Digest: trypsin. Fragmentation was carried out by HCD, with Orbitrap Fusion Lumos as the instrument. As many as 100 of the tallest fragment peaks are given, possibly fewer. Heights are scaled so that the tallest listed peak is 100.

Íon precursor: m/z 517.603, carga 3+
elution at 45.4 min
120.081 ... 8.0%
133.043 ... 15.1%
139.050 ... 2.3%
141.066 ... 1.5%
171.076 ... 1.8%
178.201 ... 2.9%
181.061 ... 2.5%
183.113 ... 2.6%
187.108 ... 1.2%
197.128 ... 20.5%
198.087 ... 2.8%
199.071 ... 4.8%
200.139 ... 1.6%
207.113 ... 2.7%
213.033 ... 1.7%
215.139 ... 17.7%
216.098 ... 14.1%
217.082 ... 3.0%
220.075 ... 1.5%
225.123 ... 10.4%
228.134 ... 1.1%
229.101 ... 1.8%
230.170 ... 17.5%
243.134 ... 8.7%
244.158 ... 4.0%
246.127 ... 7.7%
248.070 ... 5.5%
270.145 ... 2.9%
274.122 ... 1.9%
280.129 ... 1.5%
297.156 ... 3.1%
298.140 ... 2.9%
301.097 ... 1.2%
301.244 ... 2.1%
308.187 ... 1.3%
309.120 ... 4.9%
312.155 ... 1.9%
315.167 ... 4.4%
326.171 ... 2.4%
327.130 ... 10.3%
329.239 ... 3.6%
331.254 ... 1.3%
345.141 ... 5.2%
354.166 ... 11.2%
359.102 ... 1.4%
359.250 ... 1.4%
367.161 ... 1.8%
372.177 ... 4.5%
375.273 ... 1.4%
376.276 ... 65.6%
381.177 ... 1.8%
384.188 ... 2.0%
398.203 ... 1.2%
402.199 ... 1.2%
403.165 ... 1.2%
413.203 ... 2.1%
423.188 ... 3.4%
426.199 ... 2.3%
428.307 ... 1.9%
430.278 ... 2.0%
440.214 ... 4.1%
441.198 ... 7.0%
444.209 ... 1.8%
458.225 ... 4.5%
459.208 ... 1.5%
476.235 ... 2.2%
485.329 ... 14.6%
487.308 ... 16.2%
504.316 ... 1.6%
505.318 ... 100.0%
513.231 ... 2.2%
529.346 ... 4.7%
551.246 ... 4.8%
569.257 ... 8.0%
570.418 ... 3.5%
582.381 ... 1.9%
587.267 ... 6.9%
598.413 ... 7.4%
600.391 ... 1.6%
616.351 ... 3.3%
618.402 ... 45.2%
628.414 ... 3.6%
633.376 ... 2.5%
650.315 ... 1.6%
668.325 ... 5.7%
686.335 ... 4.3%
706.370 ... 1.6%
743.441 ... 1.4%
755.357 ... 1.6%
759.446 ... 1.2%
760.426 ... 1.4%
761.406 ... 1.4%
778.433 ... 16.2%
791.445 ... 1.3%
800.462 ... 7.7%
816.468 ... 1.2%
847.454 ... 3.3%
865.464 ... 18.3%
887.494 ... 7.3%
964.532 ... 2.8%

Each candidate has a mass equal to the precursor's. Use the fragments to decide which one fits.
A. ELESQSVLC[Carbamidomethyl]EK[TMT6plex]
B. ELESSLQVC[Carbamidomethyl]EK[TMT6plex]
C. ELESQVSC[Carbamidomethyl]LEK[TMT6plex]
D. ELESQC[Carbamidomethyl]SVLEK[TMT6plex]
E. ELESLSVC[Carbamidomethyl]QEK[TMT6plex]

Option C, ELESQVSC[Carbamidomethyl]LEK[TMT6plex].

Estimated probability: 0.99
Fragment assignments:
505.318,y2
376.276,y1
618.402,y3
865.464,y5
215.139,a2
230.170,whole tag
487.308,y2-H2O
778.433,y4
133.043,imm C(cam)
216.098,int. SQ
354.166,b3-H2O
225.123,b2-H2O
327.130,int. ESQ-H2O
243.134,b2
569.257,b5-H2O
246.127,int. C[Carbamidomethyl]L-CO
441.198,b4-H2O
587.267,b5
668.325,b6-H2O
248.070,int. SC[Carbamidomethyl]
345.141,int. ESQ
199.071,int. ES-H2O
372.177,b3
458.225,int. LESQ
315.167,int. SQV
686.335,b6
244.158,y2-H2O 2+
847.454,y5-H2O
297.156,int. SQV-H2O
217.082,int. ES
198.087,int. SQ-H2O
964.532,y6
274.122,int. C[Carbamidomethyl]L
444.209,int. ESQV
755.357,b7-H2O
600.391,y3-H2O
200.139,int. QV-CO
220.075,int. SC[Carbamidomethyl]-CO
459.208,b4
760.426,y4-H2O
761.406,y4-NH3
359.250,y1-NH3
187.108,int. VS
402.199,int. SQVS
403.165,int. C[Carbamidomethyl]LE
228.134,int. QV